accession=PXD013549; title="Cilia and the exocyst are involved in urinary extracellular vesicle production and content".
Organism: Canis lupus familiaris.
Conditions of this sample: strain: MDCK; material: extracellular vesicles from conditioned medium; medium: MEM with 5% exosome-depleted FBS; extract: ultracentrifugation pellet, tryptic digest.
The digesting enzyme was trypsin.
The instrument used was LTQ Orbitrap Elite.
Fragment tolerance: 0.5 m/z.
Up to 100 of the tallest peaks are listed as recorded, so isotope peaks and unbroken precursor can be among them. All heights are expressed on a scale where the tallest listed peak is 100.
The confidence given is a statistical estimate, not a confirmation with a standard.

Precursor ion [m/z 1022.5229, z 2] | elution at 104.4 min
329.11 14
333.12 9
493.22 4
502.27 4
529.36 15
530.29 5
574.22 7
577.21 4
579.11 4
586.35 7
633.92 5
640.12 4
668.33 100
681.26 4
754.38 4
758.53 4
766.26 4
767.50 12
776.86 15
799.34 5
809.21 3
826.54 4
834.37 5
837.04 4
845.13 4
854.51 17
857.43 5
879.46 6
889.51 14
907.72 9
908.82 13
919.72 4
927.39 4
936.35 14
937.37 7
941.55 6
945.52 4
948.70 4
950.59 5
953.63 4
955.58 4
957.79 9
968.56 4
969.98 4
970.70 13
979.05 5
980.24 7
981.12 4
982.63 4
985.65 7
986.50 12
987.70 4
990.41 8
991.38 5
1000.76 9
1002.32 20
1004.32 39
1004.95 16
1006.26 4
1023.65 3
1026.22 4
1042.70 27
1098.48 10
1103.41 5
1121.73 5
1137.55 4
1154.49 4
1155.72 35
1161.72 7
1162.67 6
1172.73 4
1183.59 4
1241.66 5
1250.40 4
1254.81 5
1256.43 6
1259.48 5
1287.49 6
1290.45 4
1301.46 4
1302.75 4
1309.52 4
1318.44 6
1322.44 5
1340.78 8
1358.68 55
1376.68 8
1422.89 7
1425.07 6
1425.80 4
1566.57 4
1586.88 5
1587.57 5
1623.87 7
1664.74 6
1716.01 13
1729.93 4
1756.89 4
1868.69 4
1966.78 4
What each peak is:
  329.11 y3
  668.33 y6
  767.50 y7
  854.51 y8
  889.51 b9
  941.55 y9
  1002.32 b10
  1042.70 y10
  1155.72 y11
  1172.73 b12-H2O
  1254.81 y12
  1358.68 b14-H2O
  1376.68 b14
  1422.89 y14
  1586.88 b16
  1623.87 y17
  1716.01 b17
Peptide: [Carbamidomethyl]-FDTGSGPAVLTSSVPIEPGR (medium)
Precursor neutral mass: 2043.031 Da